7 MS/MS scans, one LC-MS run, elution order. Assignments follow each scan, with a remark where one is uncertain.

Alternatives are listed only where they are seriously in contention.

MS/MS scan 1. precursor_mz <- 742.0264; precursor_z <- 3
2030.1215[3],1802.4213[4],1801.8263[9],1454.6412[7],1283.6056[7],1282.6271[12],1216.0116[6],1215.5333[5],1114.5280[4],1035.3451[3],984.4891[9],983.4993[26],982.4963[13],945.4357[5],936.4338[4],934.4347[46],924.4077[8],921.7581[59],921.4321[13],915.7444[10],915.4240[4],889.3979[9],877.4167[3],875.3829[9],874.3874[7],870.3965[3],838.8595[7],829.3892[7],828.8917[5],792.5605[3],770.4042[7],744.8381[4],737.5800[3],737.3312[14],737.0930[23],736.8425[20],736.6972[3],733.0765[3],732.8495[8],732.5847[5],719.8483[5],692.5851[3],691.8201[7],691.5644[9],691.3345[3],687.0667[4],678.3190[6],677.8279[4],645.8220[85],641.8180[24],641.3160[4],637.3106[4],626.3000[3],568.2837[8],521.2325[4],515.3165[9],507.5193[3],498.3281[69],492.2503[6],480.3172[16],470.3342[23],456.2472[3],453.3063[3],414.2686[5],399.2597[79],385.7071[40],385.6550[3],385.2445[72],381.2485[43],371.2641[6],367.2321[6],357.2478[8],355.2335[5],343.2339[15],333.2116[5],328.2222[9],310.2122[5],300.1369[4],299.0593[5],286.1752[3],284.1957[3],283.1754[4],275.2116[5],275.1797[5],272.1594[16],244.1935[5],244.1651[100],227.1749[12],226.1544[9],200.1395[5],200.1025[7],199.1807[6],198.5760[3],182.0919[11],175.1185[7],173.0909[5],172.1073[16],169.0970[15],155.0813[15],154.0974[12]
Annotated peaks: y1 175.1185; y7 770.4042; y7 2+ 385.7071; y9 982.4963; y13 2+ 645.8220; y17 2+ 828.8917; b6 568.2837; b10 934.4347; b16 1454.6412; y13-NH3 2+ 637.3106; y18-H2O 2+ 877.4167; y17 2+ M+1 829.3892
Candidate sequences: {"AGPARDPGPDPGPGPDPAARCPR": 0.60}

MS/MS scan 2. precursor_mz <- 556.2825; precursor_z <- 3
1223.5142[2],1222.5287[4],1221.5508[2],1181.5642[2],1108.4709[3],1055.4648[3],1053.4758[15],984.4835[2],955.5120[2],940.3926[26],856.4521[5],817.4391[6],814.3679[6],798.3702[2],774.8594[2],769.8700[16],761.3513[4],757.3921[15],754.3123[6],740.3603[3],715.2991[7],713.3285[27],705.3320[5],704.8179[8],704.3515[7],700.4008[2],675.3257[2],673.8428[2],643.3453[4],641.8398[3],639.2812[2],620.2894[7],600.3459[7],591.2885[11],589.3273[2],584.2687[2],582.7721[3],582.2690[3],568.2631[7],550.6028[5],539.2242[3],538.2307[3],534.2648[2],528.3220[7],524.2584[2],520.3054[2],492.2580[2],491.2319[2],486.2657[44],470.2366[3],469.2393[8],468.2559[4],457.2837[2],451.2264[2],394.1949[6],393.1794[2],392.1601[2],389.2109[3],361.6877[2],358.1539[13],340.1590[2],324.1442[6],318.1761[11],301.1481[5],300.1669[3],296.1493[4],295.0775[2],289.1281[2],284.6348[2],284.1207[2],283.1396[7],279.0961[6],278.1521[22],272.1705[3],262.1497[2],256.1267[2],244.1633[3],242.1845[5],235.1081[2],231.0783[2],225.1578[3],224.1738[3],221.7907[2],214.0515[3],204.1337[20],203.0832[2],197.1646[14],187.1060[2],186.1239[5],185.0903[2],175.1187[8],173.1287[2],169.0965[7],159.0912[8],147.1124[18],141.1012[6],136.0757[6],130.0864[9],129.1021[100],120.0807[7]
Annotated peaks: y1 147.1124; y2 204.1337; y3 318.1761; y4 389.2109; y5 486.2657; y6 2+ 301.1481; y9 2+ 534.2648; y11 2+ 620.2894; y12 2+ 713.3285; y13 2+ 769.8700; b2 242.1845; b9 1181.5642; b9 2+ 591.2885; y1-H2O 129.1021; y1-NH3 130.0864; y2-H2O 186.1239; y2-NH3 187.1060; y3-H2O 300.1669; y5-NH3 469.2393; y6-NH3 584.2687; y11-H2O 1221.5508; y12-NH3 2+ 704.8179; y13-NH3 2+ 761.3513; b2-H2O 224.1738; b2-NH3 225.1578; b4-NH3 468.2559; b9-NH3 2+ 582.7721; p-NH3 3+ 550.6028; internal PAN 283.1396; internal DPA 284.1207; internal PANG 340.1590; internal DRYF 582.2690; imm(F) 120.0807; imm(Y) 136.0757; imm(W) 159.0912
Candidate sequences: {"KLWGDRYFDPANGK": 0.99}
Looks chimeric with: HWPFM[Oxidation]VVNDAGRPK, charge 3, m/z 557.28; its peaks: y2 244.1633; b2 324.1442; y4 457.2837; y5 528.3220; b4 568.2631; y6 643.3453; b5 715.2991; y7 757.3921; b6 814.3679

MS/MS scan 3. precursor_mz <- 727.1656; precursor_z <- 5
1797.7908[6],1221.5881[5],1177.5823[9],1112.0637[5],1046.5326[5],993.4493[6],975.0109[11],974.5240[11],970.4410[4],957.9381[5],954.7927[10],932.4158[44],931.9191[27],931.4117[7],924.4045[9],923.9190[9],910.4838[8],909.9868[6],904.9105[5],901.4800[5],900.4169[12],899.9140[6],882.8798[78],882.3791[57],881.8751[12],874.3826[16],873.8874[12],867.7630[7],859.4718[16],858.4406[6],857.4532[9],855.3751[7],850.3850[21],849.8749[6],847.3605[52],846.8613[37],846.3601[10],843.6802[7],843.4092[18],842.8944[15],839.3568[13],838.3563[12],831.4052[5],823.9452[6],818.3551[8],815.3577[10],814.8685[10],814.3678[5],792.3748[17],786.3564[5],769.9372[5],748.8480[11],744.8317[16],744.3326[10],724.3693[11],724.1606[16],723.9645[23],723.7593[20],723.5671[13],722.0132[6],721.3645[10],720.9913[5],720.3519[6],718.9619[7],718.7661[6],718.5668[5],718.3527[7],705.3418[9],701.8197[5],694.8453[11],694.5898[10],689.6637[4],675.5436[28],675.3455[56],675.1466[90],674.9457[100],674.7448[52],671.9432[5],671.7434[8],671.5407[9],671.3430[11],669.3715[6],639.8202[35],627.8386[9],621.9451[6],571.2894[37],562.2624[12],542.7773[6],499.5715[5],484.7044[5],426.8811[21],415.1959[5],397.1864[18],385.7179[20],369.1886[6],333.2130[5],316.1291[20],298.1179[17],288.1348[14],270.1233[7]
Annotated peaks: y6 669.3715; y7 2+ 385.7179; y10 2+ 542.7773; y11 2+ 571.2894; y12 2+ 639.8202; y12 3+ 426.8811; y13 2+ 705.3418; y14 2+ 748.8480; y14 3+ 499.5715; y15 2+ 792.3748; y16 2+ 842.8944; y16 3+ 562.2624; y18 2+ 957.9381; y19 2+ 993.4493; y32 5+ 674.7448; b7 857.4532; b11 2+ 627.8386; b15 2+ 823.9452; b16 2+ 859.4718; b17 2+ 909.9868; b18 2+ 974.5240; b21 2+ 1112.0637; b22 2+ 1177.5823; b27 3+ 954.7927; b17-NH3 2+ 901.4800; p-H2O 5+ 723.5671; p-NH3 5+ 723.7593; y32 5+ M+1 674.9457; y32 5+ M+2 675.1466; y32 5+ M+3 675.3455; p-NH3 5+ M+1 723.9645; p-NH3 5+ M+2 724.1606; b17 2+ M+1 910.4838
Candidate sequences: {"FDPLLRDSPGRPVPVATETSSMHGANETPSGRPR": 0.90}

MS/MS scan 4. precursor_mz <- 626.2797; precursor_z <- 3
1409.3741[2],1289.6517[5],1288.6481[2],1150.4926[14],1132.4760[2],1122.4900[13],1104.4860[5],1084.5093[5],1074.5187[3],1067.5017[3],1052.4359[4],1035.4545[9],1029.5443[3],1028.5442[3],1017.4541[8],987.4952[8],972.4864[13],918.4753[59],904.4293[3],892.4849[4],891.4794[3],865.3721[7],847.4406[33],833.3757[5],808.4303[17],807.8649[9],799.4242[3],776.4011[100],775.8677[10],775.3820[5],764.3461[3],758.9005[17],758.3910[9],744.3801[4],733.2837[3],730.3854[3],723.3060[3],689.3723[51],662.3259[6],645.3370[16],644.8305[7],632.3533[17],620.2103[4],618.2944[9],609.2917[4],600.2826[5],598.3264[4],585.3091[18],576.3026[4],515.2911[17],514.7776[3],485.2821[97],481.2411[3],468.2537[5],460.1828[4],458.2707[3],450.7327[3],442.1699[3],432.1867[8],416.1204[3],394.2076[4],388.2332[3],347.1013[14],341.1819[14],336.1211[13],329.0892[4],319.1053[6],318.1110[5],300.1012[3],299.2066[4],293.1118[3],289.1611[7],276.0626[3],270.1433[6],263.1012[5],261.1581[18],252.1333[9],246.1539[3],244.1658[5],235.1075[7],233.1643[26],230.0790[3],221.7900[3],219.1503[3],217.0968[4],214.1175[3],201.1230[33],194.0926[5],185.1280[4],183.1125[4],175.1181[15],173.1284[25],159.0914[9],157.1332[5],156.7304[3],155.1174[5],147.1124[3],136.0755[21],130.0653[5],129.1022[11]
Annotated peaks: y1 175.1181; y4 458.2707; y5 515.2911; y6 662.3259; y13 2+ 764.3461; y14 2+ 807.8649; y15 2+ 865.3721; b2 263.1012; b9 1052.4359; y6-CH4SO 598.3264; y14-CH4SO 2+ 775.8677; y15-CH4SO 2+ 833.3757; a2 235.1075; imm(Y) 136.0755; imm(W) 159.0914
Candidate sequences: {"FDSSDRSAWYM[Oxidation]GPVSR": 0.90}

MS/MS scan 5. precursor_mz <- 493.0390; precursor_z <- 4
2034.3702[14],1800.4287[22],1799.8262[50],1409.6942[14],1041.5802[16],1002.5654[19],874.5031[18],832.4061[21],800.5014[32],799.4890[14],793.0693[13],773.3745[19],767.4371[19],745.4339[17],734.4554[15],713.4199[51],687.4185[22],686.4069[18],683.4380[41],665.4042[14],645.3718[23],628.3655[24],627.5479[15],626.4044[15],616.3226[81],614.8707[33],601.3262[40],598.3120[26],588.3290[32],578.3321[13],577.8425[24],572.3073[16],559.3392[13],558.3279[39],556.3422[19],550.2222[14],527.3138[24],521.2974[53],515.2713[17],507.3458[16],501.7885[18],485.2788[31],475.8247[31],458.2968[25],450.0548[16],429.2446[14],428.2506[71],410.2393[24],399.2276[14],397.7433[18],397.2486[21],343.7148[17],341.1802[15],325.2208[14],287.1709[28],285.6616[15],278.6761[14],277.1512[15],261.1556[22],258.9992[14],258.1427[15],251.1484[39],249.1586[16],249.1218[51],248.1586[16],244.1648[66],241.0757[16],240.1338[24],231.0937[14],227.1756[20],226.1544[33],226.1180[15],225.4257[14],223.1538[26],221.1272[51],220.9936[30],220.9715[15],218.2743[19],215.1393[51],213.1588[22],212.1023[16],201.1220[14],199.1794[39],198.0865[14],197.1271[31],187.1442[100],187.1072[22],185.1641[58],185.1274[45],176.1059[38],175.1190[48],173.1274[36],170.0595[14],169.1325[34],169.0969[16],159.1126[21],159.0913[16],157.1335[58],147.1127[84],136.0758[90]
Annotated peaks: y1 147.1127; y2 248.1586; y4 458.2968; y6 683.4380; y9 1041.5802; y9 2+ 521.2974; y10 2+ 577.8425; y11 2+ 628.3655; y13 2+ 734.4554; b5 601.3262; y7-H2O 2+ 397.2486; y7-NH3 2+ 397.7433; b7-H2O 2+ 399.2276; a2 249.1218
Candidate sequences: {"FEKPVLTLTEQPKPLTK": 0.99}

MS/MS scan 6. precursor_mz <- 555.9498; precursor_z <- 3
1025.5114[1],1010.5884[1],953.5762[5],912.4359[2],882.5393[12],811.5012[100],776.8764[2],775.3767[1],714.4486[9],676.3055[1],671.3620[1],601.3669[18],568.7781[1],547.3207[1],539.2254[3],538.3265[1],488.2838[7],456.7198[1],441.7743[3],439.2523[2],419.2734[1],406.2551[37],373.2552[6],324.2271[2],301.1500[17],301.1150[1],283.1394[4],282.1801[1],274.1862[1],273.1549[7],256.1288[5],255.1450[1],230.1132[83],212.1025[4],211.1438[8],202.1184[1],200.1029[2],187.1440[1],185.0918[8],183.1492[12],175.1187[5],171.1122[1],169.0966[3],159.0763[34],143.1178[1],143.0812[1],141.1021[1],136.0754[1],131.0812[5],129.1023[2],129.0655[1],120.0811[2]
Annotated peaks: y1 175.1187; y5 676.3055; y6 775.3767; y7 912.4359; y7 2+ 456.7198; y8 1025.5114; y13 2+ 776.8764; b2 171.1122; y9-NH3 2+ 568.7781; a2 143.1178
Candidate sequences: {"LGDQVQLHVDEAWR": 0.90}
Looks chimeric with: TGAAPIIDVVR, charge 2, m/z 556.33; its peaks: b2 159.0763; b3 230.1132; y2 274.1862; b4 301.1500; y3 373.2552; y4 488.2838; y5 601.3669; y6 714.4486; y7 811.5012; y8 882.5393; y9 953.5762

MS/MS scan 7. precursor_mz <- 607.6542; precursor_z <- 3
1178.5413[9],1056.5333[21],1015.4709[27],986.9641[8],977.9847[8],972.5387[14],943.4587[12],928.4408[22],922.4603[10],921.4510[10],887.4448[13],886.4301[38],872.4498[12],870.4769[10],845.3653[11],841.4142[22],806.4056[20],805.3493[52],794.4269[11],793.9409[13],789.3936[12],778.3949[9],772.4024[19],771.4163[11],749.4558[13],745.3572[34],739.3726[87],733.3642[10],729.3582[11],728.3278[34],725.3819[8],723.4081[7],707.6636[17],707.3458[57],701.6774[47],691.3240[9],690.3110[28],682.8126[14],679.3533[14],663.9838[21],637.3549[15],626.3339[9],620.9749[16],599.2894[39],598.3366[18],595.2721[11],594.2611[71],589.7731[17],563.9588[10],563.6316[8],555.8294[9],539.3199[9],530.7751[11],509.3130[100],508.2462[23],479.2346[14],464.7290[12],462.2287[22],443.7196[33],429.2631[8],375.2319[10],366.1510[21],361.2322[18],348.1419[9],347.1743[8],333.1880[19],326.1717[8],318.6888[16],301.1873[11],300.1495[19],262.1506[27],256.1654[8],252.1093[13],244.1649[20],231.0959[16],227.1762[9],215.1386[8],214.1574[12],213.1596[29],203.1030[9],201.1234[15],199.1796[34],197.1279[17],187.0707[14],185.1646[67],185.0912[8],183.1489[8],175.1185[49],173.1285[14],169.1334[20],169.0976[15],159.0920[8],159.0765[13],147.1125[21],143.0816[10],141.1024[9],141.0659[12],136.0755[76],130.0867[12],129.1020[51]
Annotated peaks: y1 147.1125; y2 244.1649; y3 347.1743; y6 690.3110; y8 886.4301; y8 2+ 443.7196; b2 187.0707; b7 725.3819; y1-H2O 129.1020; y1-NH3 130.0867; b13-H2O 2+ 679.3533; a2 159.0765
Candidate sequences: {"ADPAIKEPLPVEDVCPK": 0.90}

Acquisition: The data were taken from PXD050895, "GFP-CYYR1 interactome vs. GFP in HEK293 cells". The material is from Homo sapiens. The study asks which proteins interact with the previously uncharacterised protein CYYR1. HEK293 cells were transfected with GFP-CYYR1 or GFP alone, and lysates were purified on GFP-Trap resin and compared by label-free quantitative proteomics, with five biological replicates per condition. Conditions of this sample: strain: HEK293; material: cell lysate; extract: GFP-Trap affinity pull-down. Enzymatic digestion was performed using trypsin. Recorded with HCD fragmentation (instrument: Q Exactive HF-X).